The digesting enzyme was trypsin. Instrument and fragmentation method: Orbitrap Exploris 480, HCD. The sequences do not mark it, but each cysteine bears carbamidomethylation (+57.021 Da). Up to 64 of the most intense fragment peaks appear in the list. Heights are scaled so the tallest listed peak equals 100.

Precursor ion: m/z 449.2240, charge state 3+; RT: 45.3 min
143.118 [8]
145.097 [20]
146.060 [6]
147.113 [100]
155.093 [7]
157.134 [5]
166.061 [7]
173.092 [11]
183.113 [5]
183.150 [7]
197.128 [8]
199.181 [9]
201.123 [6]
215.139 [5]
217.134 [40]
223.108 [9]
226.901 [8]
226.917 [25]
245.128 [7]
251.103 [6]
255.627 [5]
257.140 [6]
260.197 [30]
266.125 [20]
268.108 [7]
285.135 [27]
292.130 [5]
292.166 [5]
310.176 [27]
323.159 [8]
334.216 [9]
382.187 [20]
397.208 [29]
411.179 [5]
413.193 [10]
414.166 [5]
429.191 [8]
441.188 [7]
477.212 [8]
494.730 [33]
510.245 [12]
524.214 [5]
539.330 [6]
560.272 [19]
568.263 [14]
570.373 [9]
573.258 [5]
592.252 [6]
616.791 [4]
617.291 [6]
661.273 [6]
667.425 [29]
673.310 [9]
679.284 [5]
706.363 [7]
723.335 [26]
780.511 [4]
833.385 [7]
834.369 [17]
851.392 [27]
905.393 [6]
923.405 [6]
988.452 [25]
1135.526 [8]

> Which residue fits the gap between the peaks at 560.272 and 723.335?
The interval measures 163.063 and matches tyrosine (Y), residue mass 163.063.

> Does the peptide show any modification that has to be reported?
Nope.

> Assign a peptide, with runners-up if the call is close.
IPFHQYYSYK
Posterior probability: 0.99
Other contenders: none in contention

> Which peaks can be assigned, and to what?
147.113,y1
183.150,a2
217.134,int PF-28
223.108,int YS-28
245.128,int PF
251.103,int YS
257.140,int FH-28
266.125,int HQ
285.135,int FH
292.130,int QY
292.166,y2-18
310.176,y2
382.187,int PFH
397.208,y3
413.193,int FHQ
414.166,int YYS
429.191,int HQY
494.730,y7^2+
510.245,int PFHQ
560.272,y4
568.263,y8^2+
592.252,int HQYY
616.791,y9^2+
617.291,y9^2+ isotope
673.310,int PFHQY
723.335,y5
833.385,y6-18
834.369,y6-17
851.392,y6
988.452,y7
1135.526,y8

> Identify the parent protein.
Cytochrome b (cytb, D2CJ60), residues 137 to 146.

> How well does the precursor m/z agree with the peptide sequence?
We calculate m/z 449.2240, so the error is -0.1 ppm.

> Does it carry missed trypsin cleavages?
Count: 0.